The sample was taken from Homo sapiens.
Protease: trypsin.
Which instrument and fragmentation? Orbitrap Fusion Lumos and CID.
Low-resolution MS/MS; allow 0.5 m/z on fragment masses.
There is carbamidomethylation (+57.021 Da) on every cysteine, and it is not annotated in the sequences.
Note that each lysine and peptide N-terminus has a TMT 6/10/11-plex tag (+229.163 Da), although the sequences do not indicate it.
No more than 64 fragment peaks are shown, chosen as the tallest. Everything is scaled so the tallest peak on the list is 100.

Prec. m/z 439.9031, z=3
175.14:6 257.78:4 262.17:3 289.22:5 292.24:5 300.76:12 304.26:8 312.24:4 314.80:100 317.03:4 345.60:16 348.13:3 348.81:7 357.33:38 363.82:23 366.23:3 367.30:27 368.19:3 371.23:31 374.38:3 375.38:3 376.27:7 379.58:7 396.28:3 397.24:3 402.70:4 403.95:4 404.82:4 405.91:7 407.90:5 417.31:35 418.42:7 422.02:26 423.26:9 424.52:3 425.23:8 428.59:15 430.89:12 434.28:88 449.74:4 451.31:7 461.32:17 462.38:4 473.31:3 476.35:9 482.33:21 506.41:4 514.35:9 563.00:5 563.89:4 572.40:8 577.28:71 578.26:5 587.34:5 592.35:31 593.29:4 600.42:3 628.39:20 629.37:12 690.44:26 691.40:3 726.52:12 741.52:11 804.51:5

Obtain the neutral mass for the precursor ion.
The calculation (m/z − 1.00728) × 3 returns 1316.687 Da.

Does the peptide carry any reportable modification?
None to report.

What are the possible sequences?
HFNICLER
How sure: confident

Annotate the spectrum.
175.14 is y1 +R, 304.26 is y2 +E, 417.31 is y3 +L, 577.28 is y4 +C, 289.22 is y4^2, 690.44 is y5 +I, 345.60 is y5^2, 804.51 is y6 +N, 476.35 is y7^2 +F, 367.30 is b1 +H, 514.35 is b2 +F, 628.39 is b3 +N, 314.80 is b3^2, 741.52 is b4 +I, 371.23 is b4^2, 451.31 is b5^2 +C, 572.40 is b7^2 +LE, 600.42 is a3, 434.28 is precursor-H2O^3, 368.19 is b1 iso1, 418.42 is y3 iso1, 578.26 is y4 iso1, 691.40 is y5 iso1